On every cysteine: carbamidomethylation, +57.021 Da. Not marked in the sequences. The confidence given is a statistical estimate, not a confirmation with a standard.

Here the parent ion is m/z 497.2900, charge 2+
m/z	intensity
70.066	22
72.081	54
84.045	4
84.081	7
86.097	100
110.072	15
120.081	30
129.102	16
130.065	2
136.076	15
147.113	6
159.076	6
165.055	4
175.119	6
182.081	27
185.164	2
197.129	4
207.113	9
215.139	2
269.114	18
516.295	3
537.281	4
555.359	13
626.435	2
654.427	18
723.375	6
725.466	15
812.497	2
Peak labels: 72.081 [Imm-V], 86.097 [Imm-L/I], 136.076 [Imm-Y], 159.076 [int(AS)], 182.081 [y1], 269.114 [y2], 555.359 [b5], 626.435 [a6], 654.427 [b6], 725.466 [b7], 812.497 [b8]
Sequence: RVSIVVASY (0.99)
Mods: none | Monoisotopic mass: 992.5655 Da | Precursor mass error: -0.0 ppm | Intensity explained: 66% | Bond coverage: 4 of 8 | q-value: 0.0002 | From protein: OmpA family protein (PP_4669, Q88DZ9) | Location: 164-172 | Species: Pseudomonas putida | Measured neutral mass: 992.565 Da | Residues the ladder does not order: R1-V5

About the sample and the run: Species: Pseudomonas putida KT2440. Conditions of this sample: strain: PaW85 (KT2440 isogenic); material: whole cells; genotype: truA deletion; medium: M9 glucose + casamino acids; time: mid-log phase. The digesting enzyme was trypsin. Tandem mass spectra were obtained on LTQ Orbitrap XL.